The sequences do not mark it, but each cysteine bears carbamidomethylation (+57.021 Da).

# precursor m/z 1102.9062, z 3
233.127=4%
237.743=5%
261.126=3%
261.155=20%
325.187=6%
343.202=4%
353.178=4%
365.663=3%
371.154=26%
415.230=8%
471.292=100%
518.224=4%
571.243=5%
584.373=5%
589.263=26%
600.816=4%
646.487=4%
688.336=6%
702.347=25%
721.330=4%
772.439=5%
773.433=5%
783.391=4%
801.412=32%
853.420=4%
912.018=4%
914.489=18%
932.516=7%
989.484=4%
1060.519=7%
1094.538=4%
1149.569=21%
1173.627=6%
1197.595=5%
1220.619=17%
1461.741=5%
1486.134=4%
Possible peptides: {"VIPASDFAIPLFGPIFCGAIAGCGGSFLPLNK": 0.90}
PTMs: only the fixed ones | Chemical formula: C155H236N36O40S2 | Monoisotopic mass: 3305.6981 Da | Mass error: -0.4 ppm | Cleavages seen: 9 of 31 | Source protein: Uncharacterized protein (PHATR_43934, B5Y4T6) | Position in protein: 147-178 | Protein's organism: Phaeodactylum tricornutum | Order taken from the database: V1-A8, P10-C17, G18-I20, G22-C23, G24-F27, P29-L30, N31-K32
Annotated peaks: y4 = 471.292 | b8 = 801.412 | int(PASD) = 371.154 | int(PASDFA) = 589.263 | y11 = 1149.569 | y2 = 261.155 | b9 = 914.489 | y12 = 1220.619 | int(PLFG) = 415.230 | y9 = 932.516 | int(PLN) = 325.187 | y5 = 584.373 | y15 = 1461.741 | b8-H2O = 783.391 | int(PASDF) = 518.224

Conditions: Source organism: Phaeodactylum tricornutum. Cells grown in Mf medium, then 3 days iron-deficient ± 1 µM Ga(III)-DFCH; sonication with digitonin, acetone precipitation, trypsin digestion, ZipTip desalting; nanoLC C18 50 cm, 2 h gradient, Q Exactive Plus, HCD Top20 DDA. Conditions of this sample: material: cells. Proteolysis: trypsin. The mass spectrometer was Q Exactive Plus.